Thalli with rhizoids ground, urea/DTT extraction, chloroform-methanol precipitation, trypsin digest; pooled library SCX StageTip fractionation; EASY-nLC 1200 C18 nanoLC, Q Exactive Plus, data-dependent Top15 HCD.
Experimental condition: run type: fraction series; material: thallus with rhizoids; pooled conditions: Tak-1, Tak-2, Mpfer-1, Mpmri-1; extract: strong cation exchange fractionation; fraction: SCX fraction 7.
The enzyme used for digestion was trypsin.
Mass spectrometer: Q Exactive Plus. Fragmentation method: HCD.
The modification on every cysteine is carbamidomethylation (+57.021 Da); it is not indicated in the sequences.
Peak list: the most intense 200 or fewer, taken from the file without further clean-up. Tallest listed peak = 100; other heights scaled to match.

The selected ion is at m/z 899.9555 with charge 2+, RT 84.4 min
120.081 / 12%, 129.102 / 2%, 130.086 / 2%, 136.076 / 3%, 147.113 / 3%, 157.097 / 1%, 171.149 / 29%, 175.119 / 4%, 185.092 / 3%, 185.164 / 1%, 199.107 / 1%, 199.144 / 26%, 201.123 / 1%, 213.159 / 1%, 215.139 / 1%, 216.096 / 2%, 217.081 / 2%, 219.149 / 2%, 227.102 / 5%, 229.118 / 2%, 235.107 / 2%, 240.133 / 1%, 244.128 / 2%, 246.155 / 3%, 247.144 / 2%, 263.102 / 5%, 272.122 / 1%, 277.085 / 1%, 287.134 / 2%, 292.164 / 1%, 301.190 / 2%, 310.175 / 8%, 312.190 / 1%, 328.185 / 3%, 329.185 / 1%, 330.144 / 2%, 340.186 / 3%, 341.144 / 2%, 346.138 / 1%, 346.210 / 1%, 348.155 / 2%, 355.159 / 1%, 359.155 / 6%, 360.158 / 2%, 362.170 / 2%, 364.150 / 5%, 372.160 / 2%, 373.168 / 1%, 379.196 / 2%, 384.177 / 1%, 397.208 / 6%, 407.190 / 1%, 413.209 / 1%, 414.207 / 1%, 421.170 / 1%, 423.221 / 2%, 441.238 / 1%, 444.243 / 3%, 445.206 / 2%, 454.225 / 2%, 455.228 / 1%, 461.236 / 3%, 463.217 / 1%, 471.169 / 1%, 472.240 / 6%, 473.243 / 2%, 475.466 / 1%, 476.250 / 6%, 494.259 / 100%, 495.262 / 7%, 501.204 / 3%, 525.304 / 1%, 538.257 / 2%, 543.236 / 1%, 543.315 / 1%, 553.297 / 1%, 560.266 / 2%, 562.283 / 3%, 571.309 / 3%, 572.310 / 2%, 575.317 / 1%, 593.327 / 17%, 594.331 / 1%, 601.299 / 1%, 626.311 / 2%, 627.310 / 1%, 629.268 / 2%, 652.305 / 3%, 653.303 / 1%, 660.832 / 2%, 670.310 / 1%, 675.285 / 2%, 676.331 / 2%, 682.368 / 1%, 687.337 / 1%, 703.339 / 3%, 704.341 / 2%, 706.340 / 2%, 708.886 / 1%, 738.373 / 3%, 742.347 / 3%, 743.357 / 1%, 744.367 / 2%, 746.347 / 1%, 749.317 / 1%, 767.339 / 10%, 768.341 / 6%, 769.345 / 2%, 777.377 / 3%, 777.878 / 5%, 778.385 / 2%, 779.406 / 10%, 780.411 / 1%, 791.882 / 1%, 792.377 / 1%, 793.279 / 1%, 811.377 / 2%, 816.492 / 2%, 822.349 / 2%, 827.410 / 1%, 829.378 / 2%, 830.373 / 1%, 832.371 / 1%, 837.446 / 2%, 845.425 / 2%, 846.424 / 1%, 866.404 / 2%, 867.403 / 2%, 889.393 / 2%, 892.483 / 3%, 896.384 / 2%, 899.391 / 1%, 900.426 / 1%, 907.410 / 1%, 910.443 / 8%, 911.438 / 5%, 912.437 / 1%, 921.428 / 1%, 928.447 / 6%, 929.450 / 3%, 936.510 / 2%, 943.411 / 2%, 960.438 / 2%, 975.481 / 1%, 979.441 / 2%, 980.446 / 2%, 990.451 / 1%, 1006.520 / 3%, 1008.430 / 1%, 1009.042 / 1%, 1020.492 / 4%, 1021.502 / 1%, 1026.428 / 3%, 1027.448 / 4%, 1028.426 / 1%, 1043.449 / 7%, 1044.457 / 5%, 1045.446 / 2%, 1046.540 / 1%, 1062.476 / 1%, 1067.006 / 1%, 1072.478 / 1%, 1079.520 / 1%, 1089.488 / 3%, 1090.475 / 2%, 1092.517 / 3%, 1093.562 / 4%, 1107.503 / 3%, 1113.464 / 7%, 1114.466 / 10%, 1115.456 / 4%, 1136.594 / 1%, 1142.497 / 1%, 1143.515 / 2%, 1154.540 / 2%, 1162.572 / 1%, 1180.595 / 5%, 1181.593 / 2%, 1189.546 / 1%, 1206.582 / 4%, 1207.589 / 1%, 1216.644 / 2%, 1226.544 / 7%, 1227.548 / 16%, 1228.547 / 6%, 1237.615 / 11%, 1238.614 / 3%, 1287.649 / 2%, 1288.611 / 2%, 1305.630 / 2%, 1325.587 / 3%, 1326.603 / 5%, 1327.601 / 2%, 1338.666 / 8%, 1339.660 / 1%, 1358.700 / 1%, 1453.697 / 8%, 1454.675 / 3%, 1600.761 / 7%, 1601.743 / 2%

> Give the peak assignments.
y1 147.113 | y2 310.175 | y3 397.208 | y4 494.259 | y5 593.327 | y6 779.406 | y7 892.483 | y8 1006.520 | y9 1093.562 | y10 1180.595 | y11 1237.615 | y12 1338.666 | y13 1453.697 | y14 1600.761 | b2 199.144 | b3 346.210 | b4 461.236 | b5 562.283 | b7 706.340 | b9 907.410 | b10 1020.492 | b11 1206.582 | b12 1305.630 | y1-H2O 129.102 | y1-NH3 130.086 | y2-H2O 292.164 | y3-H2O 379.196 | y4-H2O 476.250 | y5-H2O 575.317 | y10-H2O 1162.572 | y12-H2O++ 660.832 | y14-H2O++ 791.882 | b6-H2O 601.299 | b9-H2O 889.393 | b11-NH3 1189.546 | b12-H2O 1287.649 | b12-NH3 1288.611 | a2 171.149 | internal-PS-CO 157.097 | internal-PS 185.092 | internal-DT 217.081 | internal-VF-CO 219.149 | internal-FD-CO 235.107 | internal-VF 247.144 | internal-FD 263.102 | internal-PSY-H2O 330.144 | internal-FDT-H2O 346.138 | internal-PSY 348.155 | internal-VFD 362.170 | internal-FDT 364.150 | internal-FDTG 421.170 | internal-VFDT 463.217 | F immonium 120.081 | Y immonium 136.076 | y4 isotope 495.262 | y5 isotope 594.331 | y6 isotope 780.411 | y14-H2O++ isotope 792.377 | b10 isotope 1021.502 | y10 isotope 1181.593 | b11 isotope 1207.589 | y11 isotope 1238.614 | y12 isotope 1339.660

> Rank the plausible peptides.
1. VVFDTGSSNLWVPSYK, probability 99%
Apparently also in the isolation window: SGVDLVLSCVDNYEAR [z=2] - y1 175.119 | b3 244.128 | y2 246.155 | b4 359.155 | b5 472.240 | y4 538.257 | b6 571.309 | y5 652.305 | y8 1026.428 | y9 1113.464 | y10 1226.544